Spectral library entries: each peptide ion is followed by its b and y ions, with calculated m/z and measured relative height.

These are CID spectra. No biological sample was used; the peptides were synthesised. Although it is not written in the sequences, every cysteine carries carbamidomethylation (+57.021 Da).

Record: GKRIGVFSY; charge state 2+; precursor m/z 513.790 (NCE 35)
182.081	20.0 "y1"
186.124	3.0 "b2"
269.113	51.0 "y2"
306.203	3.0 "b6²⁺"
342.225	21.0 "b3"
379.737	25.0 "b7²⁺"
416.182	17.0 "y3"
423.253	96.0 "b8²⁺"
455.309	10.0 "b4"
485.279	3.0 "y8²⁺"
572.271	2.0 "y5"
611.399	80.0 "b6"
685.356	12.0 "y6"
758.467	100.0 "b7"
841.457	17.0 "y7"
845.499	18.0 "b8"

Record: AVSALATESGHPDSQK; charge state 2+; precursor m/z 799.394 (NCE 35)
258.145	2.0 "b3"
329.182	3.0 "b4"
362.203	18.0 "y3"
428.201	3.0 "y8²⁺"
442.266	7.0 "b5"
477.230	4.0 "y4"
512.757	1.0 "b11²⁺"
513.303	9.0 "b6"
543.247	3.0 "y10²⁺"
574.283	100.0 "y5"
578.765	6.0 "y11²⁺"
614.351	4.0 "b7"
635.307	12.0 "y12²⁺"
662.312	3.0 "b14²⁺"
670.826	9.0 "y13²⁺"
711.342	17.0 "y6"
714.342	45.0 "y14²⁺"
726.342	3.0 "b15²⁺"
743.393	5.0 "b8"
763.876	2.0 "y15²⁺"
768.363	34.0 "y7"
830.425	3.0 "b9"
855.396	61.0 "y8"
887.447	2.0 "b10"
984.438	34.0 "y9"
1024.506	88.0 "b11"
1085.486	76.0 "y10"
1121.559	3.0 "b12"
1156.523	74.0 "y11"
1236.585	28.0 "b13"
1269.607	14.0 "y12"
1323.618	4.0 "b14"
1340.644	2.0 "y13"
1427.676	4.0 "y14"
1451.676	10.0 "b15"

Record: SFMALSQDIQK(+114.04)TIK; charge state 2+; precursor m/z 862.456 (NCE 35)
260.197	1.0 "y2"
361.245	10.0 "y3"
366.148	12.0 "b3"
437.185	16.0 "b4"
480.280	1.0 "y7²⁺"
544.309	1.0 "y8²⁺"
550.269	15.0 "b5"
587.825	7.0 "y9²⁺"
603.382	27.0 "y4"
637.301	8.0 "b6"
644.367	8.0 "y10²⁺"
679.886	15.0 "y11²⁺"
682.337	3.0 "b11²⁺"
731.441	33.0 "y5"
732.861	15.0 "b12²⁺"
745.406	32.0 "y12²⁺"
765.360	5.0 "b7"
789.403	5.0 "b13²⁺"
818.940	11.0 "y13²⁺"
844.525	95.0 "y6"
880.387	9.0 "b8"
959.552	39.0 "y7"
993.471	12.0 "b9"
1087.611	33.0 "y8"
1121.530	10.0 "b10"
1174.643	100.0 "y9"
1287.727	24.0 "y10"
1358.764	8.0 "y11"
1363.667	11.0 "b11"
1464.715	5.0 "b12"
1489.804	2.0 "y12"
1577.799	5.0 "b13"

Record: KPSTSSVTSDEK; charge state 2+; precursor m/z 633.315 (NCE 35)
226.155	20.0 "b2"
276.155	45.0 "y2"
313.187	1.0 "b3"
391.182	5.0 "y3"
394.711	1.0 "b8²⁺"
414.235	3.0 "b4"
426.701	2.0 "y8²⁺"
478.214	11.0 "y4"
495.741	3.0 "b10²⁺"
501.267	3.0 "b5"
520.741	1.0 "y10²⁺"
560.262	12.0 "b11²⁺"
569.267	74.0 "y11²⁺"
579.262	22.0 "y5"
588.299	7.0 "b6"
678.330	7.0 "y6"
687.367	13.0 "b7"
765.362	12.0 "y7"
788.415	8.0 "b8"
852.395	16.0 "y8"
875.447	5.0 "b9"
953.442	23.0 "y9"
990.474	100.0 "b10"
1040.474	48.0 "y10"
1119.516	23.0 "b11"
1137.527	69.0 "y11"

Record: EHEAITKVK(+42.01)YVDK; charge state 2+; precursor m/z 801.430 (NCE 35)
262.140	8.0 "y2"
267.109	11.0 "b2"
341.164	3.0 "b6²⁺"
361.208	6.0 "y3"
396.151	28.0 "b3"
397.226	3.0 "y6²⁺"
454.745	10.0 "b8²⁺"
461.274	46.0 "y7²⁺"
467.188	23.0 "b4"
511.798	3.0 "y8²⁺"
524.271	36.0 "y4"
539.798	8.0 "b9²⁺"
568.340	3.0 "y9²⁺"
580.273	36.0 "b5"
603.858	2.0 "y10²⁺"
621.330	12.0 "b10²⁺"
668.380	16.0 "y11²⁺"
670.864	19.0 "b11²⁺"
681.320	12.0 "b6"
694.377	60.0 "y5"
728.378	33.0 "b12²⁺"
736.909	49.0 "y12²⁺"
793.445	53.0 "y6"
809.415	1.0 "b7"
908.484	15.0 "b8"
921.540	25.0 "y7"
1022.588	100.0 "y8"
1078.589	20.0 "b9"
1135.672	44.0 "y9"
1206.709	54.0 "y10"
1241.652	18.0 "b10"
1335.752	33.0 "y11"
1340.721	22.0 "b11"
1455.748	32.0 "b12"

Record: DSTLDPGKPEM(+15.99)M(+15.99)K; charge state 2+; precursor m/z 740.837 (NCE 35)
294.148	2.6 "y2"
304.114	2.6 "b3"
398.191	1.3 "y6²⁺"
417.198	3.9 "b4"
441.184	3.9 "y3"
475.228	26.3 "y8²⁺"
532.225	23.7 "b5"
532.741	5.3 "y9²⁺"
589.283	3.9 "y10²⁺"
639.807	2.6 "y11²⁺"
667.279	27.6 "y5"
683.323	21.1 "y12²⁺"
686.299	6.6 "b7"
795.374	1.3 "y6"
814.394	2.6 "b8"
852.395	2.6 "y7"
949.448	100.0 "y8"
1040.490	2.6 "b10"
1064.475	9.2 "y9"

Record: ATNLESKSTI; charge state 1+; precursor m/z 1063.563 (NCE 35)
400.219	8.0 "b4"
448.277	12.0 "y4"
529.262	29.0 "b5"
535.309	26.0 "y5"
616.294	23.0 "b6"
664.351	8.0 "y6"
744.389	34.0 "b7"
777.435	11.0 "y7"
831.421	100.0 "b8"
891.478	7.0 "y8"
932.468	60.0 "b9"
992.526	4.0 "y9"

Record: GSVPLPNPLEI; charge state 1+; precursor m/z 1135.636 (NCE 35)
471.281	14.0 "y4"
551.319	9.0 "b6"
665.362	7.0 "b7"
682.377	66.0 "y6"
795.461	2.0 "y7"
875.499	6.0 "b9"
892.514	100.0 "y8"
991.582	8.0 "y9"
1004.541	16.0 "b10"

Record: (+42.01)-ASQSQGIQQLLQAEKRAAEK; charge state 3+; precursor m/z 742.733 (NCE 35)
329.146	3.0 "b3"
351.716	2.0 "y6²⁺"
416.178	6.0 "b4"
515.786	2.0 "y9²⁺"
544.236	1.0 "b5"
572.328	2.0 "y10²⁺"
601.258	6.0 "b6"
628.870	1.0 "y11²⁺"
692.899	11.0 "y12²⁺"
702.426	1.0 "y6"
714.342	2.0 "b7"
756.928	10.0 "y13²⁺"
813.470	9.0 "y14²⁺"
842.400	78.0 "b8"
906.010	48.0 "y16²⁺"
940.503	5.0 "b17²⁺"
949.526	100.0 "y17²⁺"
1013.556	11.0 "y18²⁺"
1040.543	3.0 "b19²⁺"
1057.072	3.0 "y19²⁺"

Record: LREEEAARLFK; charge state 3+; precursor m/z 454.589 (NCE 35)
147.113	8.3 "y1"
270.192	13.3 "b2"
294.181	5.0 "y2"
317.705	3.3 "y5²⁺"
353.224	31.7 "y6²⁺"
399.235	21.7 "b3"
400.201	5.0 "b7²⁺"
407.265	8.3 "y3"
417.745	30.0 "y7²⁺"
478.251	35.0 "b8²⁺"
482.267	15.0 "y8²⁺"
528.278	35.0 "b4"
534.793	30.0 "b9²⁺"
546.788	5.0 "y9²⁺"
563.366	6.7 "y4"
608.328	100.0 "b10²⁺"
634.404	15.0 "y5"
657.320	35.0 "b5"
705.441	11.7 "y6"
728.357	5.0 "b6"

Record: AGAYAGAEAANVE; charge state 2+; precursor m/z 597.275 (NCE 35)
200.103	3.0 "b3"
247.129	20.0 "y2"
361.172	21.0 "y3"
363.166	18.0 "b4"
432.209	23.0 "y4"
434.203	23.0 "b5"
491.225	9.0 "b6"
503.246	44.0 "y5"
562.262	41.0 "b7"
632.289	36.0 "y6"
691.305	66.0 "b8"
703.326	7.0 "y7"
760.347	25.0 "y8"
762.342	35.0 "b9"
831.384	27.0 "y9"
833.379	49.0 "b10"
947.422	56.0 "b11"
994.448	5.0 "y10"
1046.490	100.0 "b12"
1065.485	8.0 "y11"

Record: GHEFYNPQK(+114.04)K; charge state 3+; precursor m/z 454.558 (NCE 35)
147.113	2.0 "y1"
195.088	6.0 "b2"
307.685	100.0 "y4²⁺"
317.635	5.0 "b5²⁺"
324.130	2.0 "b3"
364.706	8.0 "y5²⁺"
374.656	14.0 "b6²⁺"
389.251	12.0 "y2"
423.182	2.0 "b7²⁺"
446.238	1.0 "y6²⁺"
471.199	8.0 "b4"
487.212	2.0 "b8²⁺"
517.309	6.0 "y3"
519.772	2.0 "y7²⁺"
584.293	3.0 "y8²⁺"
608.281	3.0 "b9²⁺"
614.362	48.0 "y4"
634.262	15.0 "b5"
652.823	2.0 "y9²⁺"
728.405	1.0 "y5"
748.305	38.0 "b6"

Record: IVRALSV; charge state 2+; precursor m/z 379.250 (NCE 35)
118.086	16.0 "y1"
205.118	62.0 "y2"
213.160	23.0 "b2"
277.195	2.0 "b5²⁺"
318.202	2.0 "y3"
320.711	19.0 "b6²⁺"
369.261	14.0 "b3"
389.239	2.0 "y4"
440.298	5.0 "b4"
545.341	76.0 "y5"
553.382	100.0 "b5"
640.414	77.0 "b6"
644.409	12.0 "y6"

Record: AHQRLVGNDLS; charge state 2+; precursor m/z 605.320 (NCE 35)
209.103	5.0 "b2"
337.162	1.0 "b3"
353.211	2.0 "b6²⁺"
438.744	6.0 "b8²⁺"
493.263	5.0 "b4"
496.257	77.0 "b9²⁺"
505.225	7.0 "y5"
552.799	100.0 "b10²⁺"
569.802	5.0 "y10²⁺"
705.415	26.0 "b6"
717.378	1.0 "y7"
762.437	3.0 "b7"
873.479	3.0 "y8"
876.480	3.0 "b8"
991.507	4.0 "b9"
1001.537	12.0 "y9"